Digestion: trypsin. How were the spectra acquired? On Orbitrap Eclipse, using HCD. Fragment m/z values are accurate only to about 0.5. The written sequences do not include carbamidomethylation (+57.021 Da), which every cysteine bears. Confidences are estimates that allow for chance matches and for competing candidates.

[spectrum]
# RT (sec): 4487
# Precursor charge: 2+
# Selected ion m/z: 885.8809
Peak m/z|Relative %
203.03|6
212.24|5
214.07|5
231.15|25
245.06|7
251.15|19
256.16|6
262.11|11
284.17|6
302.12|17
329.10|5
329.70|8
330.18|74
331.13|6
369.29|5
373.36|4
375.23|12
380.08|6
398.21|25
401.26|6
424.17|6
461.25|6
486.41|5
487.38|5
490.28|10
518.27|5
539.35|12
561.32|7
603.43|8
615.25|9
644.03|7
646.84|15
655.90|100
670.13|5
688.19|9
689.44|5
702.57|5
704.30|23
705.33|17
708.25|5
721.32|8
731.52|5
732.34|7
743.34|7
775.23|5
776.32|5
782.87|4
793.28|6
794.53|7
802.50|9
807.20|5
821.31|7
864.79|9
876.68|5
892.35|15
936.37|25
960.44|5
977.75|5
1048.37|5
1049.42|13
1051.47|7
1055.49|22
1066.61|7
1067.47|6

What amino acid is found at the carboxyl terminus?
Lysine (K).

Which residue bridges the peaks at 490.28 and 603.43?
Observed 113.15, residue mass 113.08, matched to leucine or isoleucine (L/I).

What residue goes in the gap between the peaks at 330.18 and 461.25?
The spacing comes out at 131.07. That corresponds to methionine (M), residue mass 131.04.

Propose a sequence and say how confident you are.
DDVMPGTYCEIDLDK
Estimated probability: 99%

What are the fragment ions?
262.11 y2 +DK | 375.23 y3 +L | 490.28 y4 +D | 603.43 y5 +I | 732.34 y6 +E | 892.35 y7 +C | 1055.49 y8 +Y | 655.90 y11²⁺ +PGT | 721.32 y12²⁺ +M | 231.15 b2 +DD | 330.18 b3 +V | 461.25 b4 +M | 615.25 b6 +PG | 245.06 y2-NH3 | 646.84 y11-H2O²⁺ | 203.03 a2 | 302.12 a3

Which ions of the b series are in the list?
b2, b3, b4 and b6.